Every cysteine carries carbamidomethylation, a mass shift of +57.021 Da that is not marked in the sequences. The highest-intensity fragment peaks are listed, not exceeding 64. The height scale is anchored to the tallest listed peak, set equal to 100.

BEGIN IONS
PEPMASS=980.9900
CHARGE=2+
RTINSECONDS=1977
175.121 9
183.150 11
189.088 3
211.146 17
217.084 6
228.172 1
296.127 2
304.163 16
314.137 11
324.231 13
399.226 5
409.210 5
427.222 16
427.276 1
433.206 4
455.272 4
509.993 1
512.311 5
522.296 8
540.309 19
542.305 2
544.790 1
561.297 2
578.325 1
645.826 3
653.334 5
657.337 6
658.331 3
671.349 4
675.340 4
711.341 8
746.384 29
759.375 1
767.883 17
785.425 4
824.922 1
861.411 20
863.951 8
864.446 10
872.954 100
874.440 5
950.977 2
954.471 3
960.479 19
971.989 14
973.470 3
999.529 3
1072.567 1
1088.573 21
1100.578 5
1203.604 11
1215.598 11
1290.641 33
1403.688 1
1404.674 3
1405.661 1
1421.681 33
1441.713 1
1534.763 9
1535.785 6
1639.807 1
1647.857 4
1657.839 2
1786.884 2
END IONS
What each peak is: 175.12: y1 +R, 304.16: y2 +E, 433.21: y3 +E, 561.30: y4 +K, 675.34: y5 +N, 746.38: y6 +A, 861.41: y7 +D, 960.48: y8 +V, 1088.57: y9 +K, 544.79: y9²⁺, 1203.60: y10 +D, 1290.64: y11 +S, 645.83: y11²⁺, 1421.68: y12 +M, 711.34: y12²⁺, 1534.76: y13 +L, 767.88: y13²⁺, 1647.86: y14 +L, 872.95: y15²⁺ +P, 217.08: b2 +SE, 314.14: b3 +P, 427.22: b4 +L, 540.31: b5 +L, 671.35: b6 +M, 1100.58: b10, 1215.60: b11 +D, 1657.84: b15, 1786.88: b16 +E, 657.34: y5-H2O, 1403.69: y12-H2O, 759.38: y13-NH3²⁺, 863.95: y15-H2O²⁺, 864.45: y15-NH3²⁺, 296.13: b3-H2O, 409.21: b4-H2O, 522.30: b5-H2O, 653.33: b6-H2O, 1639.81: b15-H2O, 189.09: a2, 399.23: a4, 512.31: a5, 971.99: p-H2O²⁺, 183.15: int PL-CO, 211.15: int PL, 228.17: int KV, 324.23: int PLL, 455.27: int PLLM, 542.31: int PLLMS
Call: SEPLLMSDKVDANKEER
Estimated confidence: 0.99
Also possible: -
Elemental formula: C81H137N23O31S
Cleavages seen: 15 of 16
Protein match: Protocadherin gamma-A5 (PCDHGA5, Q9Y5G8)
Residues: 788-804
Organism: Homo sapiens

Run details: The specimen is from Homo sapiens. The digest was prepared with trypsin. The method of fragmentation was HCD.